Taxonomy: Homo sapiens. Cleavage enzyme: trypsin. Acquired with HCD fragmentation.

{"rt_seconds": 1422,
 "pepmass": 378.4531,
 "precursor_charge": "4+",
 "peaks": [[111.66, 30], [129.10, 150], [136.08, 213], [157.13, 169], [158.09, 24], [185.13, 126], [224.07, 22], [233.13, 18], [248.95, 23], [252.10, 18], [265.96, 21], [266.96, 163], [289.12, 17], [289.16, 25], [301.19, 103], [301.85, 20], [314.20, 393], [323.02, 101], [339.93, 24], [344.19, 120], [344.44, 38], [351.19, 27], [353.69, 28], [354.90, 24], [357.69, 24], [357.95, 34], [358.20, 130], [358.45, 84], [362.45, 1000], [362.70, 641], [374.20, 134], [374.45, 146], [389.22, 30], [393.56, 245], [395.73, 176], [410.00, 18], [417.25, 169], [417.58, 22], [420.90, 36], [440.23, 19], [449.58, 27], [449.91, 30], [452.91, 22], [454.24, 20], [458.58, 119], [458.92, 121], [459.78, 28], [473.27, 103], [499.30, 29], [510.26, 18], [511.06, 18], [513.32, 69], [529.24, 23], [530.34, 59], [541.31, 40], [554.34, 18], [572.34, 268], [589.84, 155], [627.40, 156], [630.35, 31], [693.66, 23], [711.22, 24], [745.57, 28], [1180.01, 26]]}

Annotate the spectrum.
mz,ion
417.25,y3
530.34,y4
627.40,y5
314.20,y5++
395.73,y6++
459.78,y7++
541.31,y8++
589.84,y9++
393.56,y9+++
129.10,y1-H2O
513.32,y4-NH3
529.24,b5-CH4SO
362.45,p-CH4SO++++
374.20,p-NH3++++
389.22,internal PYK
136.08,immonium Y
362.70,p-CH4SO++++ isotope
374.45,p-NH3++++ isotope

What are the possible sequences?
  M(ox)NAPYKYPLNRK | near certain

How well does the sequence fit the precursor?
Compared with the calculated m/z (378.4513), the error amounts to +4.7 ppm.

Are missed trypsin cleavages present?
Yes; the enzyme missed 2, after K6 and R11.

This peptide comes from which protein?
Zinc finger protein 202 (ZNF202, O95125), residues 449 to 460.

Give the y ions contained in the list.
y3, y4, y5, y6, y7, y8 and y9.